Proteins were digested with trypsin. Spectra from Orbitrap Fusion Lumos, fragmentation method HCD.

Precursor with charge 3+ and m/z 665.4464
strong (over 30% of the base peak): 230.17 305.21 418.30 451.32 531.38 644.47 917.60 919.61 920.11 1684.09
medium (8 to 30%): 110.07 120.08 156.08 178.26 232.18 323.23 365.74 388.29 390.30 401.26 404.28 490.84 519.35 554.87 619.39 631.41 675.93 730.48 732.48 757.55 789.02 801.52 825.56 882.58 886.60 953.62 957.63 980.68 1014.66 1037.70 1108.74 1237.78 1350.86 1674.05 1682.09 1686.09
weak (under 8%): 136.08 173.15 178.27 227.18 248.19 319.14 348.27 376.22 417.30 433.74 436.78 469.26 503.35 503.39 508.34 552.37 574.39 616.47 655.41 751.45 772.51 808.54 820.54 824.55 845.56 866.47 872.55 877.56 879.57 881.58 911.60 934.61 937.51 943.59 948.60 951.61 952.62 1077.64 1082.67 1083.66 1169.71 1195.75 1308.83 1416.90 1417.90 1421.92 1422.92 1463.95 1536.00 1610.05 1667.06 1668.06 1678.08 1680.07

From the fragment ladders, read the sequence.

The 3+ precursor ion, m/z 665.4464, has neutral mass 1993.317 Da.

In the y series, reading runs from the C-terminus and begins at water plus a proton (19.018):
y1 451.32: +432.30 = K(+304.21)
y3 980.68: +529.36 = a gap that may be K(+304.21) + P (this step gives no order)
y4 1037.70: +57.02 = G
y5 1108.74: +71.04 = A
y6 1237.78: +129.04 = E
y7 1350.86: +113.08 = L/I
y8 1463.95: +113.09 = L/I
Whole peptide (MH+) minus the last y ion: 530.37 = possibly L/I + L/I, after taking off the terminal +304.21

b-ion ladder, read starting at the N-terminus, from a single proton (1.007):
b1 418.30: +417.29 = L/I with the terminal +304.21
b2 531.38: +113.08 = L/I
b3 644.47: +113.09 = L/I
b4 757.55: +113.08 = L/I
b5 886.60: +129.05 = E
b6 957.63: +71.03 = A
b7 1014.66: +57.03 = G
MH+ less water exceeds the last b ion by 961.65, corresponding to residues left unassigned

Putting the steps together: (tmtpro)-LLLLEAG<529.36>K(tmtpro). This is not a full sequence. Read L as L or I.

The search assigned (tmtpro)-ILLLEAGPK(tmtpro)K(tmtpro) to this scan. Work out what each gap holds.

The gap of 529.36 is PK(tmtpro), calculated 529.355.
Its calculated mass is 1993.312 Da, and the precursor gives 1993.317.

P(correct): 99%
Ion assignments: 451.32 (y1) | 980.68 (y3) | 490.84 (y3^2+) | 1037.70 (y4) | 519.35 (y4^2+) | 1108.74 (y5) | 554.87 (y5^2+) | 1237.78 (y6) | 619.39 (y6^2+) | 1350.86 (y7) | 675.93 (y7^2+) | 1463.95 (y8) | 732.48 (y8^2+) | 789.02 (y9^2+) | 418.30 (b1) | 531.38 (b2) | 644.47 (b3) | 757.55 (b4) | 886.60 (b5) | 957.63 (b6) | 1014.66 (b7) | 772.51 (b9^2+) | 390.30 (a1) | 503.39 (a2) | 616.47 (a3) | 305.21 (cleaved tag)